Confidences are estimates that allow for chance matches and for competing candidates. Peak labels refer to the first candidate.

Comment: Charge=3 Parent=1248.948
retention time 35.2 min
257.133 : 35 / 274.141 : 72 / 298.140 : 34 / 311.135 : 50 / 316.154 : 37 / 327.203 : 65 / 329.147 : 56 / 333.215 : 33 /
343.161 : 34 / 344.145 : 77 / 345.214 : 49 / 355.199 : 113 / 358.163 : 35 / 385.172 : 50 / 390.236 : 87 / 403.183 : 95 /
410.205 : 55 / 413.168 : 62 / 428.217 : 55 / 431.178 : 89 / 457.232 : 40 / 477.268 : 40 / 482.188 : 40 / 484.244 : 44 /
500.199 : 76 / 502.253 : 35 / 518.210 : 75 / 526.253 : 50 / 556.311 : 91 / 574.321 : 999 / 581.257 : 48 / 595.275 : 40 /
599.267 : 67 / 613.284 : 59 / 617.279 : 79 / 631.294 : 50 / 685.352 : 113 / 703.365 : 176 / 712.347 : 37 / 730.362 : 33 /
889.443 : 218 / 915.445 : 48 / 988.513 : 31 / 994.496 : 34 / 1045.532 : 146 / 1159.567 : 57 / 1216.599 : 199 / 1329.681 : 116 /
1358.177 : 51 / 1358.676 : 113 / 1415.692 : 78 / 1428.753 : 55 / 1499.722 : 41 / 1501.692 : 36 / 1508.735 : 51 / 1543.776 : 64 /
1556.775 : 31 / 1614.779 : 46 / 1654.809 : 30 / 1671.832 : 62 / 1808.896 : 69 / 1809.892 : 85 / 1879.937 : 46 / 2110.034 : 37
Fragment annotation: y3 333.215 | y4 390.236 | y5 477.268 | y6 574.321 | y7 703.365 | y8 889.443 | y9 988.513 | y10 1045.532 | y11 1159.567 | y12 1216.599 | y13 1329.681 | y14 1428.753 | y15 1543.776 | y16 1671.832 | y17 1808.896 | y18 1879.937 | y26(2+) 1358.177 | y27(2+) 1415.692 | b3 274.141 | b5 502.253 | b6 617.279 | b7 730.362 | b9 915.445 | y6-18 556.311 | y7-18 685.352 | y16-17 1654.809 | y29-17(2+) 1499.722 | b4-18 355.199 | b5-18 484.244 | b6-18 599.267 | b7-18 712.347 | PSGS internal 329.147 | DLN internal 343.161 | VED internal 344.145 | EDL internal 358.163 | SSVE internal 403.183 | PSGSV internal 428.217 | SVED internal 431.178 | VEDL internal 457.232 | y26(2+) isotope 1358.676 | y17 isotope 1809.892
Peptide matches:
1. VSSVEDLNAN[+0.9840]GFSTLTTQAHQDVIGNGVWEPSGSVK (uncertain)
2. VSSVEDLNANGFSTLTTQAHQDVIGNGVWEPSGSVK at M+1 (outside chance)
Deamidation and a 13C precursor both add about 1 Da.
Protein: Putative Nitrite oxidoreductase, membrane subunit (NITMOv2_3624, A0A0K2GGE5)
Residues: 220-255
Organism: Nitrospira moscoviensis
Observed mass: 3743.822 Da

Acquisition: The sample originates from Nitrospira moscoviensis. Conditions of this sample: strain: M-1; genome: NZ_CP011801.1; material: cells; medium: NOB mineral salts medium with nitrite; setting: membrane bioreactor, steady state; extract: membrane protein fraction (DDM solubilised). The protease here was trypsin. Instrument of acquisition: Q Exactive.